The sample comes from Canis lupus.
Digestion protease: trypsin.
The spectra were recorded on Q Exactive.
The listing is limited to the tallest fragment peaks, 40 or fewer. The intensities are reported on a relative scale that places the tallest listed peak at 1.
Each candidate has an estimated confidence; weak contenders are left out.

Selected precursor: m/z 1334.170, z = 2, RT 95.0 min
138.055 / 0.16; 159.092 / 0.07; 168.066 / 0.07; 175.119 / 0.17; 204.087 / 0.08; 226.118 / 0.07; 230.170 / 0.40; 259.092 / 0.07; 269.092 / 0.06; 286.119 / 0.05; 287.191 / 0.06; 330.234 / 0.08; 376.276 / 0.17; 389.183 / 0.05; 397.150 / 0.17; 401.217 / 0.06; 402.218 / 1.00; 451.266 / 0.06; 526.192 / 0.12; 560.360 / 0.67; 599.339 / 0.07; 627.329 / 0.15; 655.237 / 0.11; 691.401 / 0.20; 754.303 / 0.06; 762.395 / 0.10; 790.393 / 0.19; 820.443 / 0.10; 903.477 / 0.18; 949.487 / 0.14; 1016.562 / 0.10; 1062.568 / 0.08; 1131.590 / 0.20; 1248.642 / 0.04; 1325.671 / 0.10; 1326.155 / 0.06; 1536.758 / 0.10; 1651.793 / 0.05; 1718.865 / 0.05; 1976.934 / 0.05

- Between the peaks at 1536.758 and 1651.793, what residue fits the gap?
  It works out to 115.035, which fits aspartate (D) (residue mass 115.027).

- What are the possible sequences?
  [+229.1629]-GDPQYLLDSNSWIEEMPSK[+229.1629]
Chance of being right: 0.99

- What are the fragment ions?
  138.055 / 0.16 ?; 159.092 / 0.07 immonium W; 168.066 / 0.07 ?; 175.119 / 0.17 ?; 204.087 / 0.08 ?; 226.118 / 0.07 int. PQ; 230.170 / 0.40 whole tag; 259.092 / 0.07 int. EE; 269.092 / 0.06 ?; 286.119 / 0.05 ?; 287.191 / 0.06 b1; 330.234 / 0.08 ?; 376.276 / 0.17 y1; 389.183 / 0.05 int. PQY; 397.150 / 0.17 ?; 401.217 / 0.06 ?; 402.218 / 1.00 b2; 451.266 / 0.06 ?; 526.192 / 0.12 ?; 560.360 / 0.67 y3; 599.339 / 0.07 a4; 627.329 / 0.15 b4; 655.237 / 0.11 ?; 691.401 / 0.20 y4; 754.303 / 0.06 ?; 762.395 / 0.10 a5; 790.393 / 0.19 b5; 820.443 / 0.10 y5; 903.477 / 0.18 b6; 949.487 / 0.14 y6; 1016.562 / 0.10 b7; 1062.568 / 0.08 y7; 1131.590 / 0.20 b8; 1248.642 / 0.04 y8; 1325.671 / 0.10 ?; 1326.155 / 0.06 ?; 1536.758 / 0.10 y11; 1651.793 / 0.05 y12; 1718.865 / 0.05 b13; 1976.934 / 0.05 b15

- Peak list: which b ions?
  b1, b2, b4, b5, b6, b7, b8, b13 and b15.

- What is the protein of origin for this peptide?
  C4a anaphylatoxin (LOC481722, A0A8P0PB17), residues 1851 to 1869; the same sequence is also encoded elsewhere (other genes: 1).